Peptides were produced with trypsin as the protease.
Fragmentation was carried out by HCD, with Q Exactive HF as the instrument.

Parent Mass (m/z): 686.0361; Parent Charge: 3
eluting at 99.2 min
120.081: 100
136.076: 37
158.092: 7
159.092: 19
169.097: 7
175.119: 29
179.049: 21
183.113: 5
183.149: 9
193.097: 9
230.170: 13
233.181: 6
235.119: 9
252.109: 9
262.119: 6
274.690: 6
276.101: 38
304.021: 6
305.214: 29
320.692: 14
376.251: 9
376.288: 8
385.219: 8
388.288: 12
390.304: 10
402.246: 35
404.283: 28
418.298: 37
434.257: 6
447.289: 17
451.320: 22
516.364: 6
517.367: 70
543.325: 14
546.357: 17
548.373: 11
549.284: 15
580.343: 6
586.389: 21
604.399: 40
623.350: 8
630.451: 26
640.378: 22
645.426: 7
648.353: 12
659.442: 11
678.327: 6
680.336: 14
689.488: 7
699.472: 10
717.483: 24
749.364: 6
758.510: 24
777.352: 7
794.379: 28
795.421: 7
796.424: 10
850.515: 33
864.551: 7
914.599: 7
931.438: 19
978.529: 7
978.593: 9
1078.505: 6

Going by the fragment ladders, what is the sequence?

The precursor appears at m/z 686.0361 with charge 3+; its neutral mass is 2055.086 Da.

With water plus a proton (19.018) as the starting point, the y ladder from the C-terminus reads:
y1 175.119: +156.101 = R
y3 402.246: +227.127 = a gap that may be A + R, or L/I + N, or Q + V (this step gives no order)
y5 680.336: +278.090 = a gap that may be D + Y, or F + M, or M + M(+15.99) (this step gives no order)
y6 794.379: +114.043 = N
y7 931.438: +137.059 = H
y8 1078.505: +147.067 = F
Intact peptide (MH+) less the final y ion: 977.59 = a gap of unknown composition

Stepping through the b ions from the N-terminus, beginning from a proton (1.007):
b1 418.298: +417.291 = L/I with the terminal +304.21
b2 517.367: +99.069 = V
b3 604.399: +87.032 = S
b4 717.483: +113.084 = L/I
b5 864.551: +147.068 = F
b6 978.593: +114.042 = N

So far the sequence reads (tmtpro)-LVSLFNFHN<gap 278.090><gap 227.127>R, with masses in place of the unread parts. L stands for leucine or isoleucine, which have the same mass.

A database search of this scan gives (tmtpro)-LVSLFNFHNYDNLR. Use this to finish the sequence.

- YD: calculated 278.090, observed 278.090
- NL: calculated 227.127, observed 227.127
Peptide mass: 2055.086 Da (calculated).

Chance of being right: 0.99
Peak labels: {"120.081": "imm F", "517.367": "b2+", "604.399": "b3+", "136.076": "imm Y", "418.298": "b1+", "402.246": "y3+", "305.214": "cleaved tag", "175.119": "y1+", "794.379": "y6+", "717.483": "b4+", "586.389": "b3-H2O+", "931.438": "y7+", "680.336": "y5+", "699.472": "b4-H2O+", "390.304": "a1+", "978.593": "b6+", "252.109": "int HN", "623.350": "b8-NH3++", "385.219": "y3-NH3+", "864.551": "b5+", "777.352": "y6-NH3+", "158.092": "y1-NH3+", "689.488": "a4+", "1078.505": "y8+", "262.119": "int FN"}
Probable co-eluting peptide: (tmtpro)-VLIQVGYEPLPPTIGR (3+), giving y5+ 543.325, b3+ 630.451, y6+ 640.378, b4+ 758.510, y8+ 850.515, b6+ 914.599